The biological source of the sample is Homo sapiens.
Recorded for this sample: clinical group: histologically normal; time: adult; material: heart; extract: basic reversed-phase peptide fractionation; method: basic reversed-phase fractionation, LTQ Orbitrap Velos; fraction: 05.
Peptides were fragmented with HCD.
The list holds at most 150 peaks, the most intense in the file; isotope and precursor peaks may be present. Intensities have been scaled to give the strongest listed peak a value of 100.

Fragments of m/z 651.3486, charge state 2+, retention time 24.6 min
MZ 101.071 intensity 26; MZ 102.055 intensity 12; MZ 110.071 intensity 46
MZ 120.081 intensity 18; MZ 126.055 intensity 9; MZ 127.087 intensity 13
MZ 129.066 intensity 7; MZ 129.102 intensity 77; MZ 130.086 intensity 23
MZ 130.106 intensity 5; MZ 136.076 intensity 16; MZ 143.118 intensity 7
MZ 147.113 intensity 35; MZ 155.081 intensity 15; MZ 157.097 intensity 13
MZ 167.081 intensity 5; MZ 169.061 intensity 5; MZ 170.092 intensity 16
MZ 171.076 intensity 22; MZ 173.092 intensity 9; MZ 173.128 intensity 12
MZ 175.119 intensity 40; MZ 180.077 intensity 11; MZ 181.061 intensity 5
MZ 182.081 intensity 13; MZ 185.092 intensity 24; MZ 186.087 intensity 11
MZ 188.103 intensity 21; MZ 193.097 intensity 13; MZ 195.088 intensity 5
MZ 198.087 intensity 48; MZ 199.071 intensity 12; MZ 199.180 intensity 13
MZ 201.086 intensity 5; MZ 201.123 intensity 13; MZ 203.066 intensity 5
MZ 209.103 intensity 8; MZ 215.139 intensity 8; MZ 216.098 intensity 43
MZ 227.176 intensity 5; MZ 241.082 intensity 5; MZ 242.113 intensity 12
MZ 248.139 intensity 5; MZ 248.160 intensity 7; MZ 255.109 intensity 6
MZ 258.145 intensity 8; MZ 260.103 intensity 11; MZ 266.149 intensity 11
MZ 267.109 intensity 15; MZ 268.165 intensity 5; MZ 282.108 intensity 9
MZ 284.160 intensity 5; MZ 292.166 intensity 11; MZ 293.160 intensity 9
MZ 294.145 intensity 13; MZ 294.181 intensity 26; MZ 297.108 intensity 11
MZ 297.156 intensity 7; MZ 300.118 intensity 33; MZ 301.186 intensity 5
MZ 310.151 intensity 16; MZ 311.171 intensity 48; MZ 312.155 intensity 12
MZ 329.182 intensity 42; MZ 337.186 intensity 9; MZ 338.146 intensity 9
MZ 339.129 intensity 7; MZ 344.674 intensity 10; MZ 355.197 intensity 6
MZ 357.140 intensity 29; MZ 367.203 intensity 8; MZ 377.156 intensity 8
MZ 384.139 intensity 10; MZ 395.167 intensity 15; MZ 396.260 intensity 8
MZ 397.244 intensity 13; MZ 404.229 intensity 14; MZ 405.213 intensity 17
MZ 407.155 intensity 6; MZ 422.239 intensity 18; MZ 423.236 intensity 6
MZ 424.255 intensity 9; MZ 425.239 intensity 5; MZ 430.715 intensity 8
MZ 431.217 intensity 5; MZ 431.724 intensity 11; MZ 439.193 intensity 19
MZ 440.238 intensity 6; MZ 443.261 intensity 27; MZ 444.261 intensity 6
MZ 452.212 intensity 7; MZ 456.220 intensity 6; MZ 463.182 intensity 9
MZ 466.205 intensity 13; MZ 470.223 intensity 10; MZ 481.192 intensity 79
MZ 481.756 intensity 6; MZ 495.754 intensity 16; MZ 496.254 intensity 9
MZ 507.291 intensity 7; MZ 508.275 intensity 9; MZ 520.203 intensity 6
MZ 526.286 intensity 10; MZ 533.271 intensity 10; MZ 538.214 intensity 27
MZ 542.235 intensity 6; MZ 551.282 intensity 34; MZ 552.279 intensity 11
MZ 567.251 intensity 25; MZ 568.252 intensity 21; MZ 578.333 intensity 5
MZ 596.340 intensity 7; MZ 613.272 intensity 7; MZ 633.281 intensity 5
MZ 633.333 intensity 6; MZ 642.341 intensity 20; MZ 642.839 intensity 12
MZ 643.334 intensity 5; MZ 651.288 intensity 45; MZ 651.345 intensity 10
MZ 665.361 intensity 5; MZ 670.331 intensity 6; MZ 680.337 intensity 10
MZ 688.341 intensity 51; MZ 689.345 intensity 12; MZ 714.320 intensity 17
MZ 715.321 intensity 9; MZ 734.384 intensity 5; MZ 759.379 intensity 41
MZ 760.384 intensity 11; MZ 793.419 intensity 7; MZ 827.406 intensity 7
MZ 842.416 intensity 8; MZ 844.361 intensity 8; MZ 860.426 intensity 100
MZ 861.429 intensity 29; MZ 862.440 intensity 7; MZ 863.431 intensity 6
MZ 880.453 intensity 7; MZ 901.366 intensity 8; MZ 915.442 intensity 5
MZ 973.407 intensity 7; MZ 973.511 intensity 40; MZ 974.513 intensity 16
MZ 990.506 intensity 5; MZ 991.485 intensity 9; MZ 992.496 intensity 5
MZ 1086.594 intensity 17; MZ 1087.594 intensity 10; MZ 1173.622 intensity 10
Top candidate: QSLITAHEQFK
Reliability: 99%
Modified residues: none; Calculated mass: 1300.6776 Da; Matched intensity: 59%; Bonds covered: 10 of 10; Protein: Alpha-actinin-2 (ACTN2, P35609); Residues: 552-562; Protein's organism: Homo sapiens; Observed mass: 1300.683 Da
Interpreted peaks:
101.071 → a1
102.055 → immonium E
110.071 → immonium H
120.081 → immonium F
129.102 → y1-H2O
130.086 → y1-NH3
130.106 → y1-H2O isotope
147.113 → y1
155.081 → internal-TA-H2O
173.092 → internal-TA
173.128 → internal-SL-CO
188.103 → a2
198.087 → b2-H2O
199.071 → b2-NH3
199.180 → internal-LI-CO
201.123 → internal-SL
209.103 → internal-AH
215.139 → internal-IT
216.098 → b2
227.176 → internal-LI
267.109 → internal-HE
294.181 → y2
301.186 → a3
310.151 → internal-TAH
311.171 → b3-H2O
312.155 → b3-NH3
329.182 → b3
338.146 → internal-AHE
344.674 → y5++
367.203 → b7-H2O++
377.156 → internal-HEQ-H2O
395.167 → internal-HEQ
404.229 → y3-H2O
405.213 → y3-NH3
422.239 → y3
423.236 → internal-ITAH
424.255 → b4-H2O
425.239 → b4-NH3
430.715 → y7++
431.217 → y7++ isotope
431.724 → b8-H2O++
439.193 → internal-TAHE
466.205 → internal-AHEQ
495.754 → b9-H2O++
496.254 → b9-H2O++ isotope
526.286 → b5-NH3
533.271 → y4-H2O
542.235 → internal-HEQF
551.282 → y4
596.340 → b6-H2O
642.341 → parent-H2O++
642.839 → parent-H2O++ isotope
651.345 → parent++
670.331 → y5-H2O
688.341 → y5
689.345 → y5 isotope
734.384 → b7-NH3
759.379 → y6
760.384 → y6 isotope
842.416 → y7-H2O
860.426 → y7
861.429 → y7 isotope
862.440 → y7 2nd isotope
863.431 → b8-NH3
880.453 → b8
973.511 → y8
974.513 → y8 isotope
990.506 → b9-H2O
991.485 → b9-NH3
992.496 → b9-NH3 isotope
1086.594 → y9
1087.594 → y9 isotope
1173.622 → y10